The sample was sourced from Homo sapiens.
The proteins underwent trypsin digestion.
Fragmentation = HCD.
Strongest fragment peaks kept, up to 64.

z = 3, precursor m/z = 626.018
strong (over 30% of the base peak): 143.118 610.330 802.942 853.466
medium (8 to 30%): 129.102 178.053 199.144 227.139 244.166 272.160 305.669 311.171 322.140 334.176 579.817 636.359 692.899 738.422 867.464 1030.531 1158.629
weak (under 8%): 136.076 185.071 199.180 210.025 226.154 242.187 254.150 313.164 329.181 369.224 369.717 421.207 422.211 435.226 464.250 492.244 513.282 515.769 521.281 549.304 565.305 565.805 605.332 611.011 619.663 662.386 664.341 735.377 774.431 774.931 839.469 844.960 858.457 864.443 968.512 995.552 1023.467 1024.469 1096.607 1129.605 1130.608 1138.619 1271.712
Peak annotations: {"y3": 369.22, "y5": 513.28, "y6": 610.33, "y6^2+": 305.67, "y7": 738.42, "y7^2+": 369.72, "y8": 867.46, "y9": 1030.53, "y9^2+": 515.77, "y10": 1158.63, "y10^2+": 579.82, "y11": 1271.71, "y11^2+": 636.36, "y12^2+": 692.90, "y13^2+": 774.43, "y15^2+": 853.47, "b2": 272.16, "b3": 329.18, "b4": 492.24, "b5": 605.33, "b9": 1138.62, "b14^2+": 802.94, "y15-NH3^2+": 844.96, "b2-H2O": 254.15, "b3-H2O": 311.17, "a1": 143.12, "a2": 244.17, "a4": 464.25, "int(KP)": 226.15, "int(IK)": 242.19, "int(TGY)": 322.14, "int(GYI)": 334.18, "int(KYE)": 421.21, "int(TGYI)": 435.23, "int(KYEK)": 549.30, "imm Y": 136.08, "y13^2+ M+1": 774.93}
Peptide candidates:
- [+57.0215]-ITGYIIKYEKPGSPPR - 75%